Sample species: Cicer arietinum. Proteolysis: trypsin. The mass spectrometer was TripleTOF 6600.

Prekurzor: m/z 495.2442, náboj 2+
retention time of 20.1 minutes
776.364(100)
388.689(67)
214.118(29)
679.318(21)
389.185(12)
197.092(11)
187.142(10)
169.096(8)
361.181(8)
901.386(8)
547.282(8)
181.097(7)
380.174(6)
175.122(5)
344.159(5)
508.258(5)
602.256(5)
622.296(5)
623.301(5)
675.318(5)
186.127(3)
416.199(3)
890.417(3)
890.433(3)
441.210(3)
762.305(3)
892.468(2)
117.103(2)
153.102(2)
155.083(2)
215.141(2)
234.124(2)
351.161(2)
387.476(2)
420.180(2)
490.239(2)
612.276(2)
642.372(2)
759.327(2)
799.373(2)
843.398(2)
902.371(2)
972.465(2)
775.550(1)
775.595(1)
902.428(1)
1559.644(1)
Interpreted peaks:
175.122: y1 +R
361.181: y3 +AD
508.258: y4 +F
622.296: y5 +N
679.318: y6 +G
776.364: y7 +P
388.689: y7(2+)
890.417: y8 +N
214.118: b2 +VN
344.159: y3-17
490.239: y4-18
759.327: y7-17
380.174: y7-17(2+)
197.092: b2-17
351.161: b4-17
612.276: b6-17
186.127: a2
155.083: int(PG)
602.256: int(PGNFAD)
Candidates:
  VNPGNFADR: near certain, 99%
Formula: C42H64N14O14
Error: +1.2 ppm
Cleavages seen: 7 of 8
Protein: 4-hydroxy-3-methylbut-2-en-1-yl diphosphate synthase (ferredoxin), chloroplastic (LOC101515596, A0A3Q7XSY7)
Protein positions: 197-205
Observed mass: 988.474 Da
Order taken from the database: A7-D8